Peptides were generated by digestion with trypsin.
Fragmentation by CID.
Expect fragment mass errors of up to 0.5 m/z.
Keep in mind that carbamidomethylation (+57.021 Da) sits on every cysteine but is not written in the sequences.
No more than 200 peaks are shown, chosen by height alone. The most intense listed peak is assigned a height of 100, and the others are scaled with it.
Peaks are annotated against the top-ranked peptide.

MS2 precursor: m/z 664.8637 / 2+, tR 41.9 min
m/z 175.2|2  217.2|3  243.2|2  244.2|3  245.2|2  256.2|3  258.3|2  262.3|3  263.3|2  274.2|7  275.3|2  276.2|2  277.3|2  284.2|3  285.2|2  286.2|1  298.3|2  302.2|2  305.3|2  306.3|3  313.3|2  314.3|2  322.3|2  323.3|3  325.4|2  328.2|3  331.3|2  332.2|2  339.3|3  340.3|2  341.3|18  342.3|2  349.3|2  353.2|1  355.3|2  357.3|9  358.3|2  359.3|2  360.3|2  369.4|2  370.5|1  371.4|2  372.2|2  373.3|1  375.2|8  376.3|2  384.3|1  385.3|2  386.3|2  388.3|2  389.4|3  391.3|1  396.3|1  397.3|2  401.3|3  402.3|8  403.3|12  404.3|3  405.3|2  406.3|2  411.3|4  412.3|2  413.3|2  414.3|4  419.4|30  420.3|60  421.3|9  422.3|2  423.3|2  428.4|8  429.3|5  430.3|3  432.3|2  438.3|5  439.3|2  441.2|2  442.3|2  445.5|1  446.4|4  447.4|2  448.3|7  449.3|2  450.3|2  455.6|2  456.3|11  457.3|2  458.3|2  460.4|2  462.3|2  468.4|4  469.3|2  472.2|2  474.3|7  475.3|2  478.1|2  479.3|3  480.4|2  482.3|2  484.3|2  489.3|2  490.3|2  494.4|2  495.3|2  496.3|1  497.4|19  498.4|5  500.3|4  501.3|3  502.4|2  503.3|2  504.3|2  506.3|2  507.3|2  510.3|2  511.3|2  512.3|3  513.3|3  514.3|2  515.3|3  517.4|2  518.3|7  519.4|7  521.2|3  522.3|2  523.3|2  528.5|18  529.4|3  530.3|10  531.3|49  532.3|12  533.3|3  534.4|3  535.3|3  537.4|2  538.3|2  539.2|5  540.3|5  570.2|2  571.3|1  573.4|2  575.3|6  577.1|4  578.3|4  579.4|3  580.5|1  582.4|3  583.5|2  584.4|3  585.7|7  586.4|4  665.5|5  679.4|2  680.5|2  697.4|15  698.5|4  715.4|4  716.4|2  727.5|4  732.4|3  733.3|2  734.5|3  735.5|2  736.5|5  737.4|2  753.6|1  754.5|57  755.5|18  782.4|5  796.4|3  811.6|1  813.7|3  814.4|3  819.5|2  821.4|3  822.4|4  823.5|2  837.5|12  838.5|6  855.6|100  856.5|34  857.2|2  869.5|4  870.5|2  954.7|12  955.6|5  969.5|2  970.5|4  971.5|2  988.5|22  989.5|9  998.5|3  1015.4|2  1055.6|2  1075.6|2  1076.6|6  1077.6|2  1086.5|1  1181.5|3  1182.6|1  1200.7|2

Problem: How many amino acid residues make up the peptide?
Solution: Number of residues: 13.

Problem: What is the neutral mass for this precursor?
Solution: Taking the proton mass 1.00728 off the m/z and then multiplying by 2 gives 1327.713 Da.

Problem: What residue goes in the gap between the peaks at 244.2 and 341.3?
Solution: That is a gap of 97.1, so it matches proline (P) (residue mass 97.1).

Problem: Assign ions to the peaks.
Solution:
- 244.2: y2
- 256.2: b3-H2O
- 274.2: b3
- 323.3: y3-H2O
- 341.3: y3
- 357.3: b4-H2O
- 358.3: b4-H2O 13C
- 375.2: b4
- 376.3: b4 13C
- 419.4: y8-H2O++
- 456.3: b5-H2O
- 457.3: b5-H2O 13C
- 474.3: b5
- 475.3: b5 13C
- 479.3: y4-H2O
- 497.4: y4
- 498.4: y4 13C
- 528.5: y10++
- 575.3: b6
- 697.4: y6
- 698.5: y6 13C
- 715.4: b8-H2O
- 716.4: b8-H2O 13C
- 736.5: y7-H2O
- 754.5: y7
- 755.5: y7 13C
- 814.4: b9-H2O
- 837.5: y8-H2O
- 855.6: y8
- 856.5: y8 13C
- 954.7: y9
- 955.6: y9 13C
- 970.5: b10-H2O
- 988.5: b10
- 989.5: b10 13C

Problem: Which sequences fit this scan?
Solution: TGDTVTGTVRPPK
Confidence: 0.99

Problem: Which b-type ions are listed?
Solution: b3, b4, b5, b6 and b10.

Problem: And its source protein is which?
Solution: Transcription termination factor Rho (rho, A0A1Z3NDS0, Bdellovibrio bacteriovorus), residues 240 to 252.